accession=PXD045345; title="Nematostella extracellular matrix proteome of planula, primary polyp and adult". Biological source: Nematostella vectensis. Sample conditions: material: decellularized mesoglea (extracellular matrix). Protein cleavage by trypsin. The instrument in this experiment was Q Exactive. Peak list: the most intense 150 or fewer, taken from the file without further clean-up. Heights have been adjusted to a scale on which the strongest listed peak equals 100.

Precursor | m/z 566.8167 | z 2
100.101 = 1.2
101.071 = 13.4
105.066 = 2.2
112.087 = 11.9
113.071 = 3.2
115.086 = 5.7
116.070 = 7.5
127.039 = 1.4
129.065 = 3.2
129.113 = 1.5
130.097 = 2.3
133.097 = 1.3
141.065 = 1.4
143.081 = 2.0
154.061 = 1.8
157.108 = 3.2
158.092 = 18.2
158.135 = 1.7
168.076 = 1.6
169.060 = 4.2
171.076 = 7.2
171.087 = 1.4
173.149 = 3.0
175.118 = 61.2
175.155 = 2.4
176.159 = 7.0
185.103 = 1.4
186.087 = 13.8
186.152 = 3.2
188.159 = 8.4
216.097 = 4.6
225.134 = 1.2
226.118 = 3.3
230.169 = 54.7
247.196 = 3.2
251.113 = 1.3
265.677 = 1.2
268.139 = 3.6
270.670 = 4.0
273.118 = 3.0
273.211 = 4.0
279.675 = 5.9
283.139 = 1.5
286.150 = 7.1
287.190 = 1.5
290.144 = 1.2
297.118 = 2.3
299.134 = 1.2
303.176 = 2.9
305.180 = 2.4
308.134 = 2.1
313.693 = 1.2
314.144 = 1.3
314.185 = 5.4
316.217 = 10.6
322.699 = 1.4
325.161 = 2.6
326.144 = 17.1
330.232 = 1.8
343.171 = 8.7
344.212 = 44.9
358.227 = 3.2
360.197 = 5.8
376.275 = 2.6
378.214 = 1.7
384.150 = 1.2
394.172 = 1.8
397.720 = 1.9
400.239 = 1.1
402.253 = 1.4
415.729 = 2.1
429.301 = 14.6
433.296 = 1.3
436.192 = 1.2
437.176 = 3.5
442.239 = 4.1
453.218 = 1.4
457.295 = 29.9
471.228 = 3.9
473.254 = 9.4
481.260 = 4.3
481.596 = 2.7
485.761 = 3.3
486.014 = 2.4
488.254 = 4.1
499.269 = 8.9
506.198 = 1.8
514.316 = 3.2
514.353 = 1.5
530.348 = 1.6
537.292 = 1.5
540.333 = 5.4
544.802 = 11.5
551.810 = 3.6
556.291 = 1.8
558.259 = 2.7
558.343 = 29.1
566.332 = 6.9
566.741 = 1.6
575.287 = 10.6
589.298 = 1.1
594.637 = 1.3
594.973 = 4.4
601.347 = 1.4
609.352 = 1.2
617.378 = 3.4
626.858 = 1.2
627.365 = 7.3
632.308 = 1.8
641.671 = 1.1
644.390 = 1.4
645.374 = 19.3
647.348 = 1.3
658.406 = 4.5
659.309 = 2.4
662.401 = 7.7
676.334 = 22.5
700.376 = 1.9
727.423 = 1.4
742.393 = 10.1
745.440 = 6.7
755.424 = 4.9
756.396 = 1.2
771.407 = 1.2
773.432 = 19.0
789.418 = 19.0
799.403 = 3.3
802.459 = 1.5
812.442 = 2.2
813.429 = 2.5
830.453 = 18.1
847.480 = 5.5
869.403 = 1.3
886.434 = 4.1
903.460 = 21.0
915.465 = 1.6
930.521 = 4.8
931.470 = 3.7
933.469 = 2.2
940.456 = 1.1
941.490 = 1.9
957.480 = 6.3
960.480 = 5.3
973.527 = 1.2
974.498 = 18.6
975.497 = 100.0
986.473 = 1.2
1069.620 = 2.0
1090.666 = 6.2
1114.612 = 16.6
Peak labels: y1 +R (175.118), y2 +Q (303.176), y3 +G (360.197), y4 +Q (488.254), y5 +S (575.287), y6 +T (676.334), y7 +I (789.418), b1 +[TMT6plex]-N (344.212), b2 +I (457.295), b3 +T (558.343), b4 +S (645.374), b5 +Q (773.432), b6 +G (830.453), y1-18 (157.108), y1-17 (158.092), y2-17 (286.150), y3-17 (343.171), y4-17 (471.228), y5-17 (558.259), y6-17 (659.309), y7-18 (771.407), b3-18 (540.333), b4-18 (627.365), b5-18 (755.424), b6-18 (812.442), b6-17 (813.429), b7-17 (941.490), a1 (316.217), a2 (429.301), a3 (530.348), a4 (617.378), a5 (745.440), a6 (802.459), int(QG) (186.087), int(SQ) (216.097), int(SQG) (273.118), int(QGQ) (314.144), Q immonium (101.071), R-17 immonium (112.087), R immonium (129.113), whole tag (230.169)
Peptide matches:
  [TMT6plex]-NITSQGQR (prob. 0.99)
Mods: a TMT 6/10/11-plex tag on the N-terminus
Monoisotopic mass: 1131.6199 Da
Error: -1.0 ppm
Explained intensity: 51%
Cleavages seen: 7 of 7
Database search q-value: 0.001
Protein match: 40S ribosomal protein S19 (NEMVEDRAFT_v1g172396, A7SN77)
Residues: 123-130
Taxon: Nematostella vectensis
Precursor neutral mass: 1131.619 Da
Order taken from the database: none